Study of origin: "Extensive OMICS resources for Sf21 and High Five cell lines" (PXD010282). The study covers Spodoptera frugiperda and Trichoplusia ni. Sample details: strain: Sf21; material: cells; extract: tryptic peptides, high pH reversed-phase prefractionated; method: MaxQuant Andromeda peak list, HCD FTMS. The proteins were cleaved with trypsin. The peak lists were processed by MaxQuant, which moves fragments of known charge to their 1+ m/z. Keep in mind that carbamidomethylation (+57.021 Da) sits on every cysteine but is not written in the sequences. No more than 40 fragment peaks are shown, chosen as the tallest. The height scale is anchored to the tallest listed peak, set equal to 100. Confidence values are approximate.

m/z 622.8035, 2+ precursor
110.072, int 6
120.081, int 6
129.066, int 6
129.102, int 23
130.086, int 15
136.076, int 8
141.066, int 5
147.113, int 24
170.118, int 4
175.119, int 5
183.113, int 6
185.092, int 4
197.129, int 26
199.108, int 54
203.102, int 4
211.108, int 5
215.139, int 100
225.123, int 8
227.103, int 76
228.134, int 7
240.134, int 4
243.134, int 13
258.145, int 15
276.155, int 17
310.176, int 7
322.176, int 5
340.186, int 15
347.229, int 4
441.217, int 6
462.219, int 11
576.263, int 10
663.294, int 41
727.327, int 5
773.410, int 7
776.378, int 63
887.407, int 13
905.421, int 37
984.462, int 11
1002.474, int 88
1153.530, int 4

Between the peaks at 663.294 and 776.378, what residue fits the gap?
The two peaks differ by 113.084; this matches leucine or isoleucine (L/I), residue mass 113.084.

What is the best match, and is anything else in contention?
ELPELSNGEEK
Match confidence: 0.99

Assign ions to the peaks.
215.14 (a2) | 1002.47 (y9) | 227.10 (int(PE)) | 776.38 (y7) | 199.11 (int(PE-CO)) | 663.29 (y6) | 905.42 (y8) | 147.11 (y1) | 129.10 (y1-H2O) | 276.16 (y2) | 258.15 (y2-H2O) | 130.09 (y1-NH3) | 340.19 (b3) | 887.41 (y8-H2O) | 243.13 (b2) | 462.22 (y4) | 984.46 (y9-H2O) | 576.26 (y5) | 225.12 (b2-H2O) | 322.18 (b3-H2O)

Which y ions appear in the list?
y1, y2, y4, y5, y6, y7, y8 and y9.

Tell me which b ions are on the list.
b2 and b3.